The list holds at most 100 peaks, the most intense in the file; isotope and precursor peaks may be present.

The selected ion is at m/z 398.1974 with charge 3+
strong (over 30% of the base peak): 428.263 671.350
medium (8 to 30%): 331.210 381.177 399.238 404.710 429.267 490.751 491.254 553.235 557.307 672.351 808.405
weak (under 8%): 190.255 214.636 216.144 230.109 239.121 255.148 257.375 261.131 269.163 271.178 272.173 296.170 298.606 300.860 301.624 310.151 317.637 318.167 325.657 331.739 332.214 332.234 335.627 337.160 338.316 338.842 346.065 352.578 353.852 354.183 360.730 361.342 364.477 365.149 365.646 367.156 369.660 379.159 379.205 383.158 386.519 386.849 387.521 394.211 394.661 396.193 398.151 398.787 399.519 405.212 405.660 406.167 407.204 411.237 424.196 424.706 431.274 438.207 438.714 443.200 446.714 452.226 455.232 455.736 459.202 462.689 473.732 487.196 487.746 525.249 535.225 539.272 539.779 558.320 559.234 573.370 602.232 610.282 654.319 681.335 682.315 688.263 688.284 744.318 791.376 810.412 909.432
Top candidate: DPATHNEPGVR
Certainty: confident
Mods: none | Calculated mass: 1191.5632 Da | Mass error: +6.0 ppm | Matched intensity: 54% | Bonds covered: 8 of 10 | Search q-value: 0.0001 | Protein: Septin-11 (SEPTIN11, Q9NVA2) | Protein positions: 69-79 | Peptide ends: one end was not made by the enzyme | Residues the ladder does not order: G9-R11
Ion assignments: 214.636 y4++, 310.151 internal ATH, 331.210 y3, 332.214 y3 13C, 396.193 y7-NH3++, 404.710 y7++, 405.212 y7++ 13C, 407.204 internal PATH, 411.237 y4-NH3, 424.196 internal ATHN, 428.263 y4, 429.267 y4 13C, 446.714 y8-NH3++, 455.232 y8++, 455.736 y8++ 13C, 490.751 y9++, 491.254 y9++ 13C, 539.272 y10++, 557.307 y5, 654.319 y6-NH3, 671.350 y6, 672.351 y6 13C, 791.376 y7-NH3, 808.405 y7

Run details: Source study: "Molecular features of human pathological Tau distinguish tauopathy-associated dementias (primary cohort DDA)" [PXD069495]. The material is from Homo sapiens. Sample conditions: material: cerebral cortex; clinical group: Alzheimer disease; extract: sarkosyl-insoluble fraction. Cleaved with trypsin. The instrument used was timsTOF Pro.